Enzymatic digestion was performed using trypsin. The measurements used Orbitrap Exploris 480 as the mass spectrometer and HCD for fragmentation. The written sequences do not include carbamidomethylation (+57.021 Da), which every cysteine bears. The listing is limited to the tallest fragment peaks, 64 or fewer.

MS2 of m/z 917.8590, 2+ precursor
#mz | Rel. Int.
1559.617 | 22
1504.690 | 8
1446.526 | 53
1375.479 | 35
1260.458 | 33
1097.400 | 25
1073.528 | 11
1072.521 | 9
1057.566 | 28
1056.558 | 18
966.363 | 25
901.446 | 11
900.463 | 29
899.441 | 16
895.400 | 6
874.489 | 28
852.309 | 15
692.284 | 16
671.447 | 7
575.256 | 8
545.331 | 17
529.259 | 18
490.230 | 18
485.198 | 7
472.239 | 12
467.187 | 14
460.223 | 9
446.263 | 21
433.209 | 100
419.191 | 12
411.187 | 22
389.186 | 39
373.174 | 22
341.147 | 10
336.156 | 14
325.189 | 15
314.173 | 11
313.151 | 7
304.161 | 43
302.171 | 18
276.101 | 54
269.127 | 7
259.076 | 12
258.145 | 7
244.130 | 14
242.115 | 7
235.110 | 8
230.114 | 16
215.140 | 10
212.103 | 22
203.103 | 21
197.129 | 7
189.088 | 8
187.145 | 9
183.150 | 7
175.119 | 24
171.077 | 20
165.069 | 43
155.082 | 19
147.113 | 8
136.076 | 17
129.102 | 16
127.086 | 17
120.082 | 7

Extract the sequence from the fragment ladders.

The uncharged mass of the precursor at m/z 917.8590 (2+) is 1833.703 Da.

The y ions, taken from the C-terminus, build up from water plus a proton (19.018):
y1 175.119: +156.101 = R
y2 304.161: +129.042 = E
y3 419.191: +115.030 = D
y ion 692.284: +273.093 = a gap (could be S + W, in either order)
y ion 852.309: +160.025 = C(+57.02)
y ion 966.363: +114.054 = N
y ion 1097.400: +131.037 = M
y ion 1260.458: +163.058 = Y
y ion 1375.479: +115.021 = D
y ion 1446.526: +71.047 = A
y ion 1559.617: +113.091 = L/I
Difference between MH+ and the last y ion: 275.09 = a gap (could be M(+15.99) + Q, in either order)

The b ladder begins at 1.007 (a proton) and is read from the N-terminus:
b2 276.101: +275.094 = a gap (could be M(+15.99) + Q, in either order)
b3 389.186: +113.085 = L/I
b4 460.223: +71.037 = A
b5 575.256: +115.033 = D

Together the steps give (275.094 Da)LADYMNC(273.093 Da)DER, with each open stretch written as its mass. Mass does not tell L from I, so L stands for either.

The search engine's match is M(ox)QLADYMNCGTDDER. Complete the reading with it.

275.094 = M(ox)Q (calculated 275.094)
273.093 = GTD (calculated 273.096)
Its calculated mass is 1833.697 Da, and the precursor gives 1833.703.

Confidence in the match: near certain, 99%
Peaks accounted for: imm Y 136.08, y1 175.12, b2-CH4SO 212.10, b2-NH3 259.08, b2 276.10, y2 304.16, b3-CH4SO 325.19, b3 389.19, y3 419.19, b4 460.22, b5 575.26, y6 692.28, y7 852.31, y8 966.36, y9 1097.40, y10 1260.46, y11 1375.48, y12 1446.53, y13 1559.62